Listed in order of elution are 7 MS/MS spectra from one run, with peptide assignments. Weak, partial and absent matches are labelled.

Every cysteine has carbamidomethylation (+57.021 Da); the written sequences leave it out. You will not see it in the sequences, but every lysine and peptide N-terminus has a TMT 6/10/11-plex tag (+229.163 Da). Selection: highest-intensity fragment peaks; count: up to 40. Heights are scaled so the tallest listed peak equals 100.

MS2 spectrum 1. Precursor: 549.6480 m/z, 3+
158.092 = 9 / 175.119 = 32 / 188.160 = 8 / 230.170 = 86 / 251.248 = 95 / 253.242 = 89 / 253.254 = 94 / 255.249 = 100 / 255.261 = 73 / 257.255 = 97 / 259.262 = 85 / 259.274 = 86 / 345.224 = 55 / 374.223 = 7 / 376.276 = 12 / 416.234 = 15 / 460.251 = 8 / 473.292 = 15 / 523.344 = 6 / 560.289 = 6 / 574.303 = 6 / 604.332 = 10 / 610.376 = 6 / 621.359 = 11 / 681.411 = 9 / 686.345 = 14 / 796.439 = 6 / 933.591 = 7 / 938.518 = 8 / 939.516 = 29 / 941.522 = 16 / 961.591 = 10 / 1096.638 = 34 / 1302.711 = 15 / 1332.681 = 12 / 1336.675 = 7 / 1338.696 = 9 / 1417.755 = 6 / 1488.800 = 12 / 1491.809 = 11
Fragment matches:
- y(1) +R, 175.119
- y(3) +GL, 345.224
- y(4) +D, 460.251
- y(6) +PE, 686.345
- b(2) +SG, 374.223
- b(3) +V, 473.292
- b(4) +M, 604.332
- b(5) +K, 961.591
- b(8) +PED, 1302.711
- y(1)-NH3, 158.092
- a(5), 933.591
- intact tag, 230.170
Match: SGVMKPEDGLR (confidence 0.90)
Elemental formula: C65[13C]8H125N17[15N]2O21S
Backbone bonds with an ion: 7 of 10
Taxon: Mytilus galloprovincialis

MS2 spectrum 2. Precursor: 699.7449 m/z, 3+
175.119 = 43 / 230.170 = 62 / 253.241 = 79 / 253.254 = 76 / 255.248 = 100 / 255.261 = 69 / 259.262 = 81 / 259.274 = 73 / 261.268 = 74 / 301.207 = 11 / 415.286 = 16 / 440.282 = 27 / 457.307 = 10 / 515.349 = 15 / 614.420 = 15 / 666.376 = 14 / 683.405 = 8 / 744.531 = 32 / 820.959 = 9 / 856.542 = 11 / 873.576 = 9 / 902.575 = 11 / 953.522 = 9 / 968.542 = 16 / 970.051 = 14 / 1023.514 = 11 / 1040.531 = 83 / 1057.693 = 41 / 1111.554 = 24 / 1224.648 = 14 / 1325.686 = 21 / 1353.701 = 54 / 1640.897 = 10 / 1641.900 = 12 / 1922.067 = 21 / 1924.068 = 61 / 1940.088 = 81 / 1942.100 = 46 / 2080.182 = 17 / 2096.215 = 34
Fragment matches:
- y(1) +R, 175.119
- y(4) +IVK, 744.531
- y(5) +E, 873.576
- y(7) +AL, 1057.693
- y(12), 1640.897
- y(12)++, 820.959
- b(1) +A, 301.207
- b(2) +R, 457.307
- b(4) +PE, 683.405
- b(7) +NQD, 1040.531
- b(8) +A, 1111.554
- b(9) +L, 1224.648
- b(10) +E, 1353.701
- y(2)-NH3, 515.349
- y(3)-NH3, 614.420
- y(5)-NH3, 856.542
- b(2)-NH3, 440.282
- b(4)-NH3, 666.376
- b(7)-NH3, 1023.514
- intact tag, 230.170
- y(12) M+1, 1641.900
Match: ARPENQDALEIVKR (confidence 0.99)
Elemental formula: C85[13C]8H159N25[15N]2O27
Backbone bonds with an ion: 8 of 13
Taxon: Mytilus galloprovincialis

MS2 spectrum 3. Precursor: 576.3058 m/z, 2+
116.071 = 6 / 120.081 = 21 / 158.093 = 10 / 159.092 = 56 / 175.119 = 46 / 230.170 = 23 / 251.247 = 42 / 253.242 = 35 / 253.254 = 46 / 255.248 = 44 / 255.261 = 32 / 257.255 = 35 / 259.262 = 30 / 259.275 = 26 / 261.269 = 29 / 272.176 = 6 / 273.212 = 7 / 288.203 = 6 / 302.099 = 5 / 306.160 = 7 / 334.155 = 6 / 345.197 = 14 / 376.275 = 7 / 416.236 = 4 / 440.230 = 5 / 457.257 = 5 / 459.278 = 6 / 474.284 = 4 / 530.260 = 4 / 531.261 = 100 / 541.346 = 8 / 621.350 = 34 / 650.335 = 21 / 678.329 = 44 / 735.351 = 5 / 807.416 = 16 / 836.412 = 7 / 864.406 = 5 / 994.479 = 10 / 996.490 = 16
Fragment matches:
- y(1) +R, 175.119
- y(2) +L, 288.203
- y(3) +W, 474.284
- y(4) +F, 621.350
- y(6) +AD, 807.416
- b(1) +D, 345.197
- b(2) +A, 416.236
- b(3) +D, 531.261
- b(4) +F, 678.329
- b(5) +W, 864.406
- y(1)-NH3, 158.093
- y(3)-NH3, 457.257
- a(4), 650.335
- a(5), 836.412
- internal FW-CO, 306.160
- internal FW, 334.155
- imm(F), 120.081
- imm(W), 159.092
- intact tag, 230.170
Match: DADFWLR (confidence 0.99)
Elemental formula: C51[13C]4H79N12[15N]O14
Backbone bonds with an ion: 6 of 6
Taxon: Mytilus galloprovincialis

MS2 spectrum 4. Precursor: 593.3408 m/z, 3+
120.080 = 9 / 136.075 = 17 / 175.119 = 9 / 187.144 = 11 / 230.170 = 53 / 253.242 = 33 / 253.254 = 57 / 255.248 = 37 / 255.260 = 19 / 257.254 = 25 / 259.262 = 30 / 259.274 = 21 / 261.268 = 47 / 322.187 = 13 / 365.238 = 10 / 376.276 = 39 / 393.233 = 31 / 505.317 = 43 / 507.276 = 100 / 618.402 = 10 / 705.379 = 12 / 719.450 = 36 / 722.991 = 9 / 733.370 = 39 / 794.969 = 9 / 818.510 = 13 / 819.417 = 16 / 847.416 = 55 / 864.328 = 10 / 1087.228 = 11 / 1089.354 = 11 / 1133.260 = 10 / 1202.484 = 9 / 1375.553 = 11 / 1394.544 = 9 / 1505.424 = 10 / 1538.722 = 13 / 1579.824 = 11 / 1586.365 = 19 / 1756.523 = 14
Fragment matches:
- y(1) +K, 376.276
- y(2) +E, 505.317
- y(3) +L, 618.402
- y(4) +T, 719.450
- y(5) +V, 818.510
- b(1) +Y, 393.233
- b(2) +N, 507.276
- b(4) +PE, 733.370
- b(5) +N, 847.416
- a(1), 365.238
- a(4), 705.379
- a(5), 819.417
- imm(Y), 136.075
- intact tag, 230.170
Match: YNPENLVTLEK (confidence 0.99)
Elemental formula: C75[13C]8H134N16[15N]2O24
Backbone bonds with an ion: 9 of 10

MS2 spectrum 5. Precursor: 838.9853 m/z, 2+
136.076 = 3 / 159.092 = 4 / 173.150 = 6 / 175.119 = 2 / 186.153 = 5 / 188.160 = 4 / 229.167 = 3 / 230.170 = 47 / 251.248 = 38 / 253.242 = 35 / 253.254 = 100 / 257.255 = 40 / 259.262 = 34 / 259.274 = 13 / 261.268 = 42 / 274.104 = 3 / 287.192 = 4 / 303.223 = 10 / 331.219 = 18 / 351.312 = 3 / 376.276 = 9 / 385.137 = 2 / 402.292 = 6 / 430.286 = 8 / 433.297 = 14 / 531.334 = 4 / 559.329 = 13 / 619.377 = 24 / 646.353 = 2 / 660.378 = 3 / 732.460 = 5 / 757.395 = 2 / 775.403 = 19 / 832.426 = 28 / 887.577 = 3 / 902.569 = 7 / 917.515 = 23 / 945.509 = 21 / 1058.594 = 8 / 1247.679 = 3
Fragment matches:
- y(1) +K, 376.276
- y(2) +G, 433.297
- y(3) +W, 619.377
- y(4) +I, 732.460
- y(6) +GL, 902.569
- y(9) +ETD, 1247.679
- b(1) +T, 331.219
- b(2) +V, 430.286
- b(3) +E, 559.329
- b(4) +T, 660.378
- b(5) +D, 775.403
- b(6) +G, 832.426
- b(7) +L, 945.509
- b(8) +I, 1058.594
- b(5)-H2O, 757.395
- a(1), 303.223
- a(2), 402.292
- a(3), 531.334
- a(7), 917.515
- internal TDG, 274.104
- imm(W), 159.092
- intact tag, 230.170
Match: TVETDGLIWGK (confidence 0.99)
Elemental formula: C71[13C]8H127N15[15N]2O22
Backbone bonds with an ion: 10 of 10
Taxon: Mytilus galloprovincialis

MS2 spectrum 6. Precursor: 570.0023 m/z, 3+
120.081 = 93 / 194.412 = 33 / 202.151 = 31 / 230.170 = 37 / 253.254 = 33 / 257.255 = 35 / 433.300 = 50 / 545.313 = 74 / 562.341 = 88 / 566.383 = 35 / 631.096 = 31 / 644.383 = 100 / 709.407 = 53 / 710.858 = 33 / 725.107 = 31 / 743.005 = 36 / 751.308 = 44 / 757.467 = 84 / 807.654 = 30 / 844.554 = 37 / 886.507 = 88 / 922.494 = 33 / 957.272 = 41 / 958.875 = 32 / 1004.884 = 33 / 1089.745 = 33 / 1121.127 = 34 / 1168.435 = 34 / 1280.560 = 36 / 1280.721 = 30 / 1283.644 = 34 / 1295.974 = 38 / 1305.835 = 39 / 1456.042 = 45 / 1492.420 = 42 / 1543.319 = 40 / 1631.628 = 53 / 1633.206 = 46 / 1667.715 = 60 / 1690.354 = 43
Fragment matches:
- y(2) +GK, 433.300
- y(3) +E, 562.341
- y(4) +F, 709.407
- b(3) +EVS, 545.313
- b(4) +V, 644.383
- b(5) +L, 757.467
- b(6) +E, 886.507
- imm(F), 120.081
- intact tag, 230.170
Match: EVSVLELFEGK (confidence 0.99)
Elemental formula: C73[13C]8H132N14[15N]2O23
Backbone bonds with an ion: 7 of 10
Taxon: Mytilus galloprovincialis

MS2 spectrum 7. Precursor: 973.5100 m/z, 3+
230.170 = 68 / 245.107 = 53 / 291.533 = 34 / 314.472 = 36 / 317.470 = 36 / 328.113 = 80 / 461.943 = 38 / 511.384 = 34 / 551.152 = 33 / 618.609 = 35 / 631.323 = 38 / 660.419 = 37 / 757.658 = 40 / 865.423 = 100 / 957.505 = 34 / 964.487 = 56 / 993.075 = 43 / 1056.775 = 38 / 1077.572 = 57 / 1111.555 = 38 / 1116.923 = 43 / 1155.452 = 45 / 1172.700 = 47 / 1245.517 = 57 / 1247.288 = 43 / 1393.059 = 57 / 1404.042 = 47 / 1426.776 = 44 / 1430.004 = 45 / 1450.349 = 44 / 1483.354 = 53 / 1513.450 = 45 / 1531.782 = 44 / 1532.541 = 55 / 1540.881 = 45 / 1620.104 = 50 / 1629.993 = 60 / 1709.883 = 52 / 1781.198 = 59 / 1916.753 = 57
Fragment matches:
- y(4), 660.419
- b(4), 631.323
- b(6) +SF, 865.423
- b(7) +V, 964.487
- b(8) +L, 1077.572
- y(14)-H2O, 1709.883
- intact tag, 230.170
Match: GQTDSFVLNELGDPDDLVNIGNK (confidence 0.60)

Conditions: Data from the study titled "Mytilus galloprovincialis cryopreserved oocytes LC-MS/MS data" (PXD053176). The sample under study is from Mytilus galloprovincialis. The sample: material: oocytes; multiplexed conditions: seawater control, DMSO 1.5 M, ethylene glycol 1.5 M, each cryoprotectant with flash freezing or monitored slow freezing; fraction: 4. Protease for the digest: trypsin. The instrument was LTQ Orbitrap Elite.